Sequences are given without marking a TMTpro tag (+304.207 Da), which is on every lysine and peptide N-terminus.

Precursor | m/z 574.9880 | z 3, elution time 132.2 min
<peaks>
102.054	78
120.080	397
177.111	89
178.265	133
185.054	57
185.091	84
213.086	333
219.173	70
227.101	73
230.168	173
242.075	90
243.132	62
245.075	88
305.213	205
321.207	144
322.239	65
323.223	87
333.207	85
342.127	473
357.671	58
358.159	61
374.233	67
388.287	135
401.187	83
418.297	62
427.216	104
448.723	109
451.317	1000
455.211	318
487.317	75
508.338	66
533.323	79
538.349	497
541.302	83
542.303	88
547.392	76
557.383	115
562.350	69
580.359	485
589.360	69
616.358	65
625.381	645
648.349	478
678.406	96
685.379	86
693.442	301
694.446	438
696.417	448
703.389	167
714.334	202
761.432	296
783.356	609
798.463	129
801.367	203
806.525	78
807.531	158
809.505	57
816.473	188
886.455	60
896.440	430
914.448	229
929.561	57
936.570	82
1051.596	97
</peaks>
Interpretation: S[Phospho]LESLLASSK (98%)
Intensity explained: 44%
Bond coverage: 7 of 9
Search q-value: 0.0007
Precursor neutral mass: 1721.942 Da
Marked peaks:
y1 +K: 451.317
y2 +S: 538.349
y3 +S: 625.381
y4 +A: 696.417
y5 +L: 809.505
b3 +S[Phospho]LE: 714.334
b4 +S: 801.367
b5 +L: 914.448
y4-18: 678.406
b2-98: 487.317
b3-98: 616.358
b4-98: 703.389
b4-18: 783.356
b5-98: 816.473
b5-18: 896.440
b6-98: 929.561
a5: 886.455
internal LE: 243.132
imm. E: 102.054
whole tag: 305.213

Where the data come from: Conditions of this sample: fraction: 5. Digestion of the proteins employed trypsin. The experiment used HCD for fragmentation.